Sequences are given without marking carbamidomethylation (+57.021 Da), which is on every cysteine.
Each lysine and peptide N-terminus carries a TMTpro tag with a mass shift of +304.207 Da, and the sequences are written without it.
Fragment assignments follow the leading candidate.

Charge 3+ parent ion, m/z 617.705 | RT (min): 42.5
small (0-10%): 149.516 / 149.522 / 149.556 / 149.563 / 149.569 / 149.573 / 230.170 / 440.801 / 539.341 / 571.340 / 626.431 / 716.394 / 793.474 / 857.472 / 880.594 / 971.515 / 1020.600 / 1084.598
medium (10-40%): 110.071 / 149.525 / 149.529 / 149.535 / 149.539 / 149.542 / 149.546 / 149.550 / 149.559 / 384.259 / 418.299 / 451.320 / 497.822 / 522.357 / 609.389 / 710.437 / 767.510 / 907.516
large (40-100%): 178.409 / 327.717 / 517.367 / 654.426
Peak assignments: 451.320 (y1 +K); 522.357 (y2 +A); 609.389 (y3 +S); 710.437 (y4 +T); 857.472 (y5 +M[Oxidation]); 971.515 (y6 +N); 1084.598 (y7 +L); 418.299 (b1 +I); 517.367 (b2 +V); 654.426 (b3 +H); 327.717 (b3^2); 767.510 (b4 +I); 384.259 (b4^2); 880.594 (b5 +L); 440.801 (b5^2); 497.822 (b6^2 +N); 571.340 (b7^2 +M[Oxidation]); 793.474 (y5-CH4SO); 907.516 (y6-CH4SO); 1020.600 (y7-CH4SO); 626.431 (a3); 110.071 (H immonium)
Peptide call: IVHILNM[Oxidation]TSAK
Estimated probability: 99%
PTMs: oxidation on M7
Chemical formula: C70[13C]14H145N17[15N]4O22S
Calculated monoisotopic mass: 1850.0945 Da
Matched intensity: 66%
Backbone bonds with an ion: 10 of 10
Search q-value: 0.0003
Organism: Homo sapiens
Precursor neutral mass: 1850.093 Da
Order not fixed by the main ion series: none

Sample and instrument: Sample species: Homo sapiens. Experimental condition: strain: HCT116; material: cell lysate; extract: soluble fraction after 48-58 °C heat gradient; multiplexed treatments: water control, O-acetyl-ADP-ribose, ADP-ribose, nicotinamide, NAD, AMP (1 mM each). The digest was prepared with trypsin. Mass spectrometer Orbitrap Fusion Lumos, fragmentation HCD.